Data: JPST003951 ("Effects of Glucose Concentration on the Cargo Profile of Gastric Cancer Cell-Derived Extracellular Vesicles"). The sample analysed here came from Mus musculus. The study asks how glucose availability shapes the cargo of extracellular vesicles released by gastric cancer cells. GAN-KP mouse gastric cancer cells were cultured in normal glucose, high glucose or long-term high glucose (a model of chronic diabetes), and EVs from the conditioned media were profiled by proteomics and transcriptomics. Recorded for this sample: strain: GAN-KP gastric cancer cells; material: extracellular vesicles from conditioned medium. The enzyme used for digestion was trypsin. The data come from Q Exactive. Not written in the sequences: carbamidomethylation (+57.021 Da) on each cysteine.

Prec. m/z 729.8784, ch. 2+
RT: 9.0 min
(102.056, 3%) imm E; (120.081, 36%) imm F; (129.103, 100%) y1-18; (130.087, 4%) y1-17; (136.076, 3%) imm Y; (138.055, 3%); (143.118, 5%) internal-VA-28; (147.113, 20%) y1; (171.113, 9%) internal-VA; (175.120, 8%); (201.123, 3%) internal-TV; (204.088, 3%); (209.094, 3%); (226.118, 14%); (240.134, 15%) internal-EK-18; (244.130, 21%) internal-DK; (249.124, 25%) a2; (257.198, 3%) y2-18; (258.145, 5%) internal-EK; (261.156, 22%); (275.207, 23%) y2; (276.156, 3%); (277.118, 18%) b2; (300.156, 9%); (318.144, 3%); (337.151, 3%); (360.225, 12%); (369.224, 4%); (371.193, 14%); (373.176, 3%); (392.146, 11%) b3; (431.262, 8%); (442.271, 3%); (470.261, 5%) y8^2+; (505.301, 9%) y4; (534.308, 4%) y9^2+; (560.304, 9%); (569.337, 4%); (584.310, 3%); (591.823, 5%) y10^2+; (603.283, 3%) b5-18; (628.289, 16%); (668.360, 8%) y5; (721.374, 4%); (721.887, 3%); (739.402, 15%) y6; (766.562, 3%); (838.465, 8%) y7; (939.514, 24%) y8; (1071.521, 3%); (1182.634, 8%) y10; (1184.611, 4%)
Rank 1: FEDKTVAYTEKK
Estimated confidence: 99%
Other contenders: none in contention
Theoretical neutral mass: 1457.7402 Da
Precursor error: +1.4 ppm
Bonds covered: 9 of 11
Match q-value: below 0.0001
From protein: Protein disulfide-isomerase A3 (Pdia3, P27773)
Taxon: Mus musculus
Precursor neutral mass: 1457.742 Da
Order not shown by the fragments: F1-E2, T9-E10